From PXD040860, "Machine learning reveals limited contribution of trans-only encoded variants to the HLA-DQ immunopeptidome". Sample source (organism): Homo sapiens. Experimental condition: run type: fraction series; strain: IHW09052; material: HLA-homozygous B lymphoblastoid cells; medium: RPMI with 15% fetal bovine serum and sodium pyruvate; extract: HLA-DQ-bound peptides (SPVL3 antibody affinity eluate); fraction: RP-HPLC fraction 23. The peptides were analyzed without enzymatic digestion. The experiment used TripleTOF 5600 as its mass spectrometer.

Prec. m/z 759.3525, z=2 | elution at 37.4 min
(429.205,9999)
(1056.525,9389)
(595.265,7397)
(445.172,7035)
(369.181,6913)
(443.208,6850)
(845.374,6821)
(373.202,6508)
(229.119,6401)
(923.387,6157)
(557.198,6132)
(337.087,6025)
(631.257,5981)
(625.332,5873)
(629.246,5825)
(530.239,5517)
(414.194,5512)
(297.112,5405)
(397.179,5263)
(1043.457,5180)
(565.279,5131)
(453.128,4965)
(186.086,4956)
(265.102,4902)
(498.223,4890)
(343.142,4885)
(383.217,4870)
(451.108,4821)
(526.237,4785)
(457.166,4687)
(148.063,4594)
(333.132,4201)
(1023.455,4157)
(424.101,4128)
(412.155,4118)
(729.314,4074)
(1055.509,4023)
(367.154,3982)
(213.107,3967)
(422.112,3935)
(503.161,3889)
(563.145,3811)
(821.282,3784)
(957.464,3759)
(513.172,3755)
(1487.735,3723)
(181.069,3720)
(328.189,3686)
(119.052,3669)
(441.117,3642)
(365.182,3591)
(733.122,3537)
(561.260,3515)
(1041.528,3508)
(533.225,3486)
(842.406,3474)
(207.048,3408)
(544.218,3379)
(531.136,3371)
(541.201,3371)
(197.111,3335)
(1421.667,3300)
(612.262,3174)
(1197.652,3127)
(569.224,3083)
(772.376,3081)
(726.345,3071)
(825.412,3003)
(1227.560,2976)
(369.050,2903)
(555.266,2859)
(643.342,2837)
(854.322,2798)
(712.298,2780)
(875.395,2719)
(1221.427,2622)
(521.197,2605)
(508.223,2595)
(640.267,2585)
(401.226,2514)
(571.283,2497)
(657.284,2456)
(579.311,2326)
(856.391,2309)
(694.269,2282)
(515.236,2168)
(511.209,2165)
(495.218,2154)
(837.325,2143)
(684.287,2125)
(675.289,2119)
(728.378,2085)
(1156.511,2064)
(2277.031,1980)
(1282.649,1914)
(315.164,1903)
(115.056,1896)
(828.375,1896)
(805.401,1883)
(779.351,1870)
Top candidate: DVIDSIEANVENAE
Match probability: 90%
Lower-ranked matches: none found
Modified residues: none; Molecular formula: C62H100N16O28; Precursor mass error: +0.8 ppm; Matched intensity: 17%; Protein: Syntaxin-7 (STX7, O15400); Observed mass: 1516.690 Da
Annotation: y1 = 148.063, b3 = 328.189, b4 = 443.208, b5 = 530.239, y5-NH3 = 544.218, y5 = 561.260, b6-H2O = 625.332, b6 = 643.342, y6-H2O = 657.284, y6 = 675.289, y7-NH3 = 729.314, b7 = 772.376, b8-H2O = 825.412, y8 = 875.395, b9 = 957.464, b10 = 1056.525